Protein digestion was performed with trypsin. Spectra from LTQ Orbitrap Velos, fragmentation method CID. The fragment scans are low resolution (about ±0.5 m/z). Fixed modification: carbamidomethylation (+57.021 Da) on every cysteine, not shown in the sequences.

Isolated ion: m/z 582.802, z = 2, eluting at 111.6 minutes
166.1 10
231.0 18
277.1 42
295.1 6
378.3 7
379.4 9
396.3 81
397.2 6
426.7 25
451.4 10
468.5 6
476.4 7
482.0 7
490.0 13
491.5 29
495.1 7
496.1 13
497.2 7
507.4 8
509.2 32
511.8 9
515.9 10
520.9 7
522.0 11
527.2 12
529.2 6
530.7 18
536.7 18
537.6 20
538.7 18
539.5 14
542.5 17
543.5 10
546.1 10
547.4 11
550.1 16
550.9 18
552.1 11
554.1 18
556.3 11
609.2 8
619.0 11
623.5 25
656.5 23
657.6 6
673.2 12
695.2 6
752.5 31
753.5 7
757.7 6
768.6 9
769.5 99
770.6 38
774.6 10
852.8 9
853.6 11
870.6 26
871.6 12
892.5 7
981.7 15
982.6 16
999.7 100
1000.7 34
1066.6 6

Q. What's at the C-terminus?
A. F, that is, phenylalanine.

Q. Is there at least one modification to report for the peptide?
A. Modifications to report: none.

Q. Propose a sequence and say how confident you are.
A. LLWENITEF - 99%

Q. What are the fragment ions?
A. 166.1 (y1), 295.1 (y2), 396.3 (y3), 623.5 (y5), 752.5 (y6), 542.5 (b4), 656.5 (b5), 769.5 (b6), 870.6 (b7), 999.7 (b8), 378.3 (y3-H2O), 853.6 (b7-NH3), 981.7 (b8-H2O), 982.6 (b8-NH3), 397.2 (y3 13C), 657.6 (b5 13C), 753.5 (y6 13C), 770.6 (b6 13C), 871.6 (b7 13C), 1000.7 (b8 13C)

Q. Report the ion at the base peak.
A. mz=999.7; ion=b8; description=the first 8 residues (LLWENITE), charge 1+